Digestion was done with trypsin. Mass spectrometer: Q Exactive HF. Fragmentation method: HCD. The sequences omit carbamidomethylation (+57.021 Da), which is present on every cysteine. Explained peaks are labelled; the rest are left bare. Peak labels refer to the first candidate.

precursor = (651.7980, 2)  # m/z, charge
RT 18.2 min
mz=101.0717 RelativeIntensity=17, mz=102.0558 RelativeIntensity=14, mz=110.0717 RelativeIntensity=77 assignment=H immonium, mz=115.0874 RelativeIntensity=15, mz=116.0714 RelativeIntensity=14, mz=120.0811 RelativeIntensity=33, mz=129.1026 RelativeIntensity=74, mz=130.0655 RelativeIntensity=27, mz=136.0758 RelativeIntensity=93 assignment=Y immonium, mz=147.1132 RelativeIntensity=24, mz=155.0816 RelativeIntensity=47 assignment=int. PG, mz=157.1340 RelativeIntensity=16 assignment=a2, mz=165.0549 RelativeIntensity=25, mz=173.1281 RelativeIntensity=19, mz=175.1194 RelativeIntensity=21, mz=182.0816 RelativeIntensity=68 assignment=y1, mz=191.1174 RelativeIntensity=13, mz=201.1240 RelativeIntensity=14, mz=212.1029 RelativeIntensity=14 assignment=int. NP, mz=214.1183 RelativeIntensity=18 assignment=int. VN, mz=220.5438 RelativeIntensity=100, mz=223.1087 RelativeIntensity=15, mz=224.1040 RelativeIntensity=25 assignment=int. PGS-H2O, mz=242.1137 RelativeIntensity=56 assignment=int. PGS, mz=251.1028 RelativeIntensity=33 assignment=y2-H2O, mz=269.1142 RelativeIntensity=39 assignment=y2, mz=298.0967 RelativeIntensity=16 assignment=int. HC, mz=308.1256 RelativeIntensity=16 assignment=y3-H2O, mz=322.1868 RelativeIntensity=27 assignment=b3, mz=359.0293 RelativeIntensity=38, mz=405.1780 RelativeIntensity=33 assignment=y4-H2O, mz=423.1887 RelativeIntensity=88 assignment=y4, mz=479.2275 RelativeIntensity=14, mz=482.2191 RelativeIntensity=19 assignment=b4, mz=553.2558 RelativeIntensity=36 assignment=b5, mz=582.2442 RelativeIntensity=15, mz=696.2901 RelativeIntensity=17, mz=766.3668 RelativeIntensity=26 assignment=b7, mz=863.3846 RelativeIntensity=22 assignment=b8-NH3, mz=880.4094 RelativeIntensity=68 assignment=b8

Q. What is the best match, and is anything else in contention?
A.
#1 LAHCAVNNPGSY, probability 99%

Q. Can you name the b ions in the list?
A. b3, b4, b5, b7 and b8.

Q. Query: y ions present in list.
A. y1, y2 and y4.